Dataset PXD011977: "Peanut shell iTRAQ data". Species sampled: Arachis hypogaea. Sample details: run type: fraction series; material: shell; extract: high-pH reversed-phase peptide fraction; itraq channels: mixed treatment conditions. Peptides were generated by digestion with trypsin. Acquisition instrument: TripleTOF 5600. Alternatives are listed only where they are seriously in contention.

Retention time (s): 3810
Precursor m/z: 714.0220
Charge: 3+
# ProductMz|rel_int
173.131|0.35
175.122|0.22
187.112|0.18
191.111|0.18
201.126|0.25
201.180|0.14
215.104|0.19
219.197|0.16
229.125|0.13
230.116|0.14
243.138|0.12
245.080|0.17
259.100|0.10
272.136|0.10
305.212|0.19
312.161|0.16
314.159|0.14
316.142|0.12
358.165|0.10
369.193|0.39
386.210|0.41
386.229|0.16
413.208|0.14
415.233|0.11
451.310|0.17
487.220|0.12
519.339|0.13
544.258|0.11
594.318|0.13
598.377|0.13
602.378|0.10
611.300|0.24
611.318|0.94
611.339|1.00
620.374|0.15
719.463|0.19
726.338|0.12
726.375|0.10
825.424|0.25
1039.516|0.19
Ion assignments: y(1) at 175.12, y(4) at 386.21, y(6) at 611.32, y(8) at 825.42, y(8)++ at 413.21, y(10) at 1039.52, b(2) at 201.13, b(5) at 544.26, y(3)-NH3 at 272.14, y(4)-NH3 at 369.19, a(2) at 173.13
Peptide: SIVDELEAMLDVVDPQPGGR - 0.90
Theoretical neutral mass: 2139.0518 Da | Explained intensity: 40% | Backbone bonds with an ion: 7 of 19 | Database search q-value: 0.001 | Order taken from the database: S1-I2, V3-E5, L6-L10, D11-V12, V13-D14, P15-Q16, P17-G19